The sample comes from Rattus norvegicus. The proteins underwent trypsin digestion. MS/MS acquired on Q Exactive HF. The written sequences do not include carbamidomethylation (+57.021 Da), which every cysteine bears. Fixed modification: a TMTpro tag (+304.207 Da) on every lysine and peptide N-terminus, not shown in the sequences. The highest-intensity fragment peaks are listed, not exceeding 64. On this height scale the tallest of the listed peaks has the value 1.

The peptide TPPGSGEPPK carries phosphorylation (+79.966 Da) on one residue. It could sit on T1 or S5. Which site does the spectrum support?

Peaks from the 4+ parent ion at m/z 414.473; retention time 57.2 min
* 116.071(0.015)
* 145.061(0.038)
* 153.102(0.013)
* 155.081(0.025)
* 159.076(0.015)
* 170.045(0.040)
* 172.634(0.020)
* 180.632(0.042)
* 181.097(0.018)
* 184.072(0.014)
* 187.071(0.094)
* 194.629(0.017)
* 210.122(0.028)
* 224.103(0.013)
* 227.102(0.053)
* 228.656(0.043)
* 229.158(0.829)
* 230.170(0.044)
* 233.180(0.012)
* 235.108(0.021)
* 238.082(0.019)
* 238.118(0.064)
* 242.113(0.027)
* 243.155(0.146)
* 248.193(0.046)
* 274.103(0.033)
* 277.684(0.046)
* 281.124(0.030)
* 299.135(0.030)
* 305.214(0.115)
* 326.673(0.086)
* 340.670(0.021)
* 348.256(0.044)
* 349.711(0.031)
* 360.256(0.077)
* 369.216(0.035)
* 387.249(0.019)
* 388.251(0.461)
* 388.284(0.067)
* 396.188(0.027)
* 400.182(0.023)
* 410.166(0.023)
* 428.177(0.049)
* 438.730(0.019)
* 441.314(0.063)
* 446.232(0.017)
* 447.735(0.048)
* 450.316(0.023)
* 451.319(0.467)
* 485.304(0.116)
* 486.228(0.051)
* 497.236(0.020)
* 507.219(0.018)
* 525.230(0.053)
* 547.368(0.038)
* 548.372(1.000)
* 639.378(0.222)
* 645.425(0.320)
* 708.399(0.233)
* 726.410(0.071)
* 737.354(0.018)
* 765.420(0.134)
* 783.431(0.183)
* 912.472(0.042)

Site assignment: T1 (T(+79.97)PPGSGEPPK). It is T1, and not S5, that fits b1 at 486.228 and b4 at 737.354.

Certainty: very high, 99%
Ions assigned: internal-GS = 145.061 | internal-PG = 155.081 | internal-GE-CO = 159.076 | internal-GE = 187.071 | internal-PGS-H2O = 224.103 | internal-EP = 227.102 | internal-PGS = 242.113 | internal-SGE = 274.103 | internal-PGSG = 299.135 | tag ion = 305.214 | internal-PPGSG = 396.188 | internal-PGSGE = 428.177 | y1 = 451.319 | b2-H3PO4 = 485.304 | b1 = 486.228 | internal-PPGSGE = 525.230 | y2 = 548.372 | b4-H3PO4 = 639.378 | y3 = 645.425 | b5-H3PO4 = 726.410 | b4 = 737.354 | b6-H3PO4 = 783.431 | b7-H3PO4 = 912.472